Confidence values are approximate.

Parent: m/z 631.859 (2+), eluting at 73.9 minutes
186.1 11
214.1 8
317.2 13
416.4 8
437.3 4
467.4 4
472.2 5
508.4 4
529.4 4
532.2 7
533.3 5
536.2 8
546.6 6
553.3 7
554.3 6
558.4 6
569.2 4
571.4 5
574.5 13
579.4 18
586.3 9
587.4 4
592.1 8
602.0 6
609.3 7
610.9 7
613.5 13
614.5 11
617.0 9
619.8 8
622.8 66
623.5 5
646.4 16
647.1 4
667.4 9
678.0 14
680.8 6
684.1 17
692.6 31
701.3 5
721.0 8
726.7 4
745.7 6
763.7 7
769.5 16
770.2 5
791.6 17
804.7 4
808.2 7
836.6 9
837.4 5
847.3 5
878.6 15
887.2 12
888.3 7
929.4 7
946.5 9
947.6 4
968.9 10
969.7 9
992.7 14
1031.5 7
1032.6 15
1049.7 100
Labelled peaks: [(186.1, "a2"), (214.1, "b2"), (317.2, "y3"), (416.4, "y4"), (472.2, "b5"), (553.3, "b6-H2O"), (571.4, "b6"), (579.4, "y5"), (622.8, "p-H2O++"), (667.4, "b7-NH3"), (692.6, "y6"), (791.6, "y7"), (878.6, "y8"), (946.5, "b9"), (947.6, "b9 isotope"), (992.7, "y9"), (1032.6, "y10-NH3"), (1049.7, "y10")]
Match: (cam)-GVGNSVIYVGLK 0.75

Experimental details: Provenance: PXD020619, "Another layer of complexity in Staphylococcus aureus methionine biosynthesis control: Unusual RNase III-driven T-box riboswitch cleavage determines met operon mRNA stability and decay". Species sampled: Staphylococcus aureus subsp. aureus str. Newman. Experimental condition: strain: Newman; material: cells; medium: chemically defined medium without methionine; treatment: methionine addition after methionine deprivation; dose: 10 mM methionine; time: 60 min after methionine addition; method: Orbitrap Elite, label-free. Digested with trypsin. Note that fragmentation was by CID. Fragment tolerance: 0.5 m/z.